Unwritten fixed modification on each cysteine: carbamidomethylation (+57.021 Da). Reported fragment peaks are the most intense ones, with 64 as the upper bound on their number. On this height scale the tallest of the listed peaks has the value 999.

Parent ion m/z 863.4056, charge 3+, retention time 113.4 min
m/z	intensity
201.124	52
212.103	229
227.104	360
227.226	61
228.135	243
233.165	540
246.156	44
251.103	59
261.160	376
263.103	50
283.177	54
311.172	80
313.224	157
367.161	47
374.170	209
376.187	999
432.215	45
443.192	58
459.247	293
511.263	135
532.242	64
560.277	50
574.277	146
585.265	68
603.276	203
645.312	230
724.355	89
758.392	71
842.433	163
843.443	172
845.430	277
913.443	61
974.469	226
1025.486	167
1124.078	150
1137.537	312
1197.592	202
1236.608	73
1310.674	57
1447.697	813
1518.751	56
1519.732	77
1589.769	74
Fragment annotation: {"201.124": "internal SL", "212.103": "internal PN", "227.104": "internal PE", "233.165": "a2", "261.160": "b2", "263.103": "internal FD", "311.172": "internal PNV", "374.170": "internal PEF", "376.187": "b3", "459.247": "y3", "532.242": "internal PEFSA", "574.277": "y4", "603.276": "internal PNVYE", "645.312": "y5", "724.355": "y12 2+", "758.392": "y6", "845.430": "y7", "974.469": "y8", "1025.486": "y18 2+", "1137.537": "y9", "1236.608": "y10", "1447.697": "y12", "1518.751": "y13", "1589.769": "y14"}
Likeliest peptide: LFDYPEFSAAPNVYESLADFHR, probability 99%
Modifications: none
Calculated mass: 2587.2020 Da
Error: -2.7 ppm
Cleavages seen: 14 of 21
Protein: Glycosyl transferase, family 8 (Pden_2810, A1B5V0)
Position in protein: 140-161
Species: Paracoccus denitrificans

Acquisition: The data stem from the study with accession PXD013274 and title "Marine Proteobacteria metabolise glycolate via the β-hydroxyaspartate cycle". Taxonomy: Paracoccus denitrificans PD1222. Conditions of this sample: strain: PD1222; material: cells; time: mid-exponential phase; extract: SDS lysate, tryptic peptides (SP3). Enzyme: trypsin. MS instrument: Q Exactive.